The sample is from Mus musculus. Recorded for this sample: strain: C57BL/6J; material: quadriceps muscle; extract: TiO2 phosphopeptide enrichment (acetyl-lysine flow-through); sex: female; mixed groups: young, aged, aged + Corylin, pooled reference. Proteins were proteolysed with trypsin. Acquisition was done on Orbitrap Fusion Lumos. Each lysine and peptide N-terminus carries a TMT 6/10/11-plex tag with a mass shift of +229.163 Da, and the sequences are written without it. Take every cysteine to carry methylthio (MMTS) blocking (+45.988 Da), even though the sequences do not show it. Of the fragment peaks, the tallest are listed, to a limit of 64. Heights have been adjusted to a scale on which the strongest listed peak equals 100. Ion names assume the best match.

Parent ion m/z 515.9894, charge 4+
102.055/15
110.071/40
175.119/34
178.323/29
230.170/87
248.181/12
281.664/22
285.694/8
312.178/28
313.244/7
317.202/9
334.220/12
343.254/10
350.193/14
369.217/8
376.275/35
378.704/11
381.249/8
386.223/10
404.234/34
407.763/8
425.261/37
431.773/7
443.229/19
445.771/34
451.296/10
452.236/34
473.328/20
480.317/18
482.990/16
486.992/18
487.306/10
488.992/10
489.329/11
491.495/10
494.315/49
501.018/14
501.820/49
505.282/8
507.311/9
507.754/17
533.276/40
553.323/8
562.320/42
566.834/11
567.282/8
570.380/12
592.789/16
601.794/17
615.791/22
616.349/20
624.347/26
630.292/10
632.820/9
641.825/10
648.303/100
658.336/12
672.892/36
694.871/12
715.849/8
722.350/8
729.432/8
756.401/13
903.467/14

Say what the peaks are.
175.119 y1 +R, 312.178 y2 +H, 425.261 y3 +I, 562.320 y4 +H, 281.664 y4 2+, 350.193 y5 2+ +H, 756.401 y6 +G, 378.704 y6 2+, 903.467 y7 +F, 452.236 y7 2+, 567.282 y9 2+ +TE, 317.202 b1 +S, 404.234 b2 +S, 533.276 b3 +E, 648.303 b4 +D, 507.754 y8-H2O 2+, 601.794 y10-H3PO4 2+, 658.336 y11-H3PO4 2+, 715.849 y12-H3PO4 2+, 386.223 b2-H2O, 630.292 b4-H2O, 505.282 a3, 491.495 parent-H3PO4 4+, 102.055 immonium E, 110.071 immonium H, 230.170 whole tag

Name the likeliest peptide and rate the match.
SSEDLS(ph)TEFGHHIHR
ID confidence: highly likely
Alternative assignments: SSEDLST(ph)EFGHHIHR, less likely
Positional isomers that this scan does not fully resolve.

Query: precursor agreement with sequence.
That is an error of -1.5 ppm, since the calculated m/z is 515.9902.

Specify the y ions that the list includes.
y1, y2, y3, y4, y5, y6, y7 and y9.